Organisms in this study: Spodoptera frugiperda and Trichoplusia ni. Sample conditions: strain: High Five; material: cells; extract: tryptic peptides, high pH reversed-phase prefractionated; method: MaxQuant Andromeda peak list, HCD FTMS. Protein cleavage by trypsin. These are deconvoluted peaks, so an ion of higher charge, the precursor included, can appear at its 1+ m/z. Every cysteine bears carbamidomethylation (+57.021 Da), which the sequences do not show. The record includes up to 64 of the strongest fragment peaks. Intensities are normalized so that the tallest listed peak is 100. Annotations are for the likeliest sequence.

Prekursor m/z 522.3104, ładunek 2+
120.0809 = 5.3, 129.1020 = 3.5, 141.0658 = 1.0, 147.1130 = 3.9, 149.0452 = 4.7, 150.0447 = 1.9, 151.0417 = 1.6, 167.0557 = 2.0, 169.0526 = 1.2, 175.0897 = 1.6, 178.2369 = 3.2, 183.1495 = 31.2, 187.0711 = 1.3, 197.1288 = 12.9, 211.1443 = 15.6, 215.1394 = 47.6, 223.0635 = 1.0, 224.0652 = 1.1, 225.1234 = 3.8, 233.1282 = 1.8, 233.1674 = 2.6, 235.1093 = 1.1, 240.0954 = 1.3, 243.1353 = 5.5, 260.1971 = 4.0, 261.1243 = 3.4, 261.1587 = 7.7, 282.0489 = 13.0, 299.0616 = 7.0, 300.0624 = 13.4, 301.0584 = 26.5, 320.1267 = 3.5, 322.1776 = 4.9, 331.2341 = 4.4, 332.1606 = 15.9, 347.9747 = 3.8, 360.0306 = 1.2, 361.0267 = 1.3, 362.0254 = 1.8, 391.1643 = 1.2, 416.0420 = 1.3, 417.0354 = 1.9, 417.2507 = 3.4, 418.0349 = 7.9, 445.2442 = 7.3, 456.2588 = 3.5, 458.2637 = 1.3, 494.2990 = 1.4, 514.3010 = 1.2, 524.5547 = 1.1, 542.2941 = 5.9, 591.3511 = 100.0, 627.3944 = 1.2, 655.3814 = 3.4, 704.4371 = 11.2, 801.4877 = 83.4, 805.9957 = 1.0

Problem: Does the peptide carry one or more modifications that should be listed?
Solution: Negative.

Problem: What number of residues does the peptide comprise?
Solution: Peptide length = 9 residues.

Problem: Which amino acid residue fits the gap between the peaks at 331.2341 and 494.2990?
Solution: A residue mass of 163.0633, that of tyrosine (Y), matches the observed gap of 163.0649.

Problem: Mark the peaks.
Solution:
147.1130	y1 +K
260.1971	y2 +L
331.2341	y3 +A
494.2990	y4 +Y
591.3511	y5 +P
704.4371	y6 +L
801.4877	y7 +P
243.1353	b2 +EL
129.1020	y1-H2O
225.1234	b2-H2O
322.1776	b3-H2O
215.1394	a2
183.1495	internal LP-CO
211.1443	internal LP
233.1282	internal PY-CO
235.1093	internal YA
261.1243	internal PY
332.1606	internal PYA
445.2442	internal LPYA
542.2941	internal PLPYA
655.3814	internal PLPYAL

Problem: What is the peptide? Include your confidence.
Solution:
#1 ELPLPYALK, 0.99

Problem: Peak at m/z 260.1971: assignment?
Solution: m/z 260.1971 corresponds to y2, i.e. the last 2 residues (LK), charge 1+.

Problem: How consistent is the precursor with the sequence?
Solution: Calculation gives m/z 522.3104, hence an error of 0.0 ppm.